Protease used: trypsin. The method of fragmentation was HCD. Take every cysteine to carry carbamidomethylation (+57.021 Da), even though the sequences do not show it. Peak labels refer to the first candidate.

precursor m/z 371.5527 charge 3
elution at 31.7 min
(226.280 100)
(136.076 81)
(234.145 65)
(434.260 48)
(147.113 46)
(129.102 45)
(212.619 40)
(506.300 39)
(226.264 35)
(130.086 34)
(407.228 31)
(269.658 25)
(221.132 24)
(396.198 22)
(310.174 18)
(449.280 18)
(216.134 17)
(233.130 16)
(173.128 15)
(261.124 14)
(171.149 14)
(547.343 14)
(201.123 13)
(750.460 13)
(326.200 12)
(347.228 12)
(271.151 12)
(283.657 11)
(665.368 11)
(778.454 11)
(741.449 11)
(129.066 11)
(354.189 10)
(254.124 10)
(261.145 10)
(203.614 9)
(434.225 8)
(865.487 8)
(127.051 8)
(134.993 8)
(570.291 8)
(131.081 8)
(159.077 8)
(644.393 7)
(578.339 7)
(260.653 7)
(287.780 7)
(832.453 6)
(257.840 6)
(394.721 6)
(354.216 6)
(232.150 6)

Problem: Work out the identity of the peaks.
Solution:
y1 147.113
y2 234.145
y3 347.228
y4 434.260
y5 547.343
y6 644.393
y7 741.449
y8^2 449.280
y9^2 506.300
b5^2 283.657
y1-H2O 129.102
y1-NH3 130.086
y2-H2O 216.134
b3-H2O 354.189

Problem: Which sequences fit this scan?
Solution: TNRPPLSLSK
Confidence: 0.99

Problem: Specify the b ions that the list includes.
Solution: b5.

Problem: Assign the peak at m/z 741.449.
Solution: The signal at m/z 741.449 corresponds to y7, namely the last 7 residues (PPLSLSK), charge 1+.

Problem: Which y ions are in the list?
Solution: y1, y2, y3, y4, y5, y6, y7, y8 and y9.

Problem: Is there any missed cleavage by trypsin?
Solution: No missed sites.